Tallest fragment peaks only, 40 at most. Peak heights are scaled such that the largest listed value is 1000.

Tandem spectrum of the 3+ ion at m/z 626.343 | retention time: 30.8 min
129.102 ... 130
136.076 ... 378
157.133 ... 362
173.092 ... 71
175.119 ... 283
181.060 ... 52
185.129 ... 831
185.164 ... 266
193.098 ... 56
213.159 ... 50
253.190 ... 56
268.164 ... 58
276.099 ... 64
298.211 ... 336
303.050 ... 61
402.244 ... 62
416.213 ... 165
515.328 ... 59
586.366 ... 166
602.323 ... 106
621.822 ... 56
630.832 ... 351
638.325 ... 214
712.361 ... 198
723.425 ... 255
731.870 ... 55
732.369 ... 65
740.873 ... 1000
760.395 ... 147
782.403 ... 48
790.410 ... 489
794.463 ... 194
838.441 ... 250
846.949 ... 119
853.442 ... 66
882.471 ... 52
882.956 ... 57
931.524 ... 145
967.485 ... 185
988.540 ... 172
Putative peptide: IAIVGYGSQGHAHALNLR
How sure: 99%
Elemental formula: C83H133N27O23
Explained intensity: 82%
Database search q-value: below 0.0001
From protein: Ketol-acid reductoisomerase (NADP(+)) (ilvC, B8GXW2)
Location: 19-36
Precursor neutral mass: 1876.007 Da
Stretches of unproven order: S8-Q9, N16-L17
Interpreted peaks: 136.076 -> imm(Y) | 157.133 -> a2 | 175.119 -> y1 | 185.129 -> b2 | 185.164 -> int IV-28 | 213.159 -> int IV | 298.211 -> b3 | 402.244 -> y3 | 515.328 -> y4 | 586.366 -> y5 | 602.323 -> y11^2 | 621.822 -> y12-18^2 | 630.832 -> y12^2 | 712.361 -> y13^2 | 723.425 -> y6 | 731.870 -> y14-18^2 | 732.369 -> y14-17^2 | 740.873 -> y14^2 | 790.410 -> y15^2 | 794.463 -> y7 | 838.441 -> y16-17^2 | 846.949 -> y16^2 | 882.471 -> y17^2 | 931.524 -> y8 | 988.540 -> y9

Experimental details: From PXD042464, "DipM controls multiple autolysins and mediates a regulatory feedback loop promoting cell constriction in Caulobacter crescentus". Sampled organism(s): Caulobacter vibrioides. Experimental condition: strain: NA1000 derivative; material: cells; extract: anti-FLAG co-immunoprecipitation after formaldehyde crosslinking. For digestion, trypsin was used. Instrument: Q Exactive Plus; fragmentation: HCD.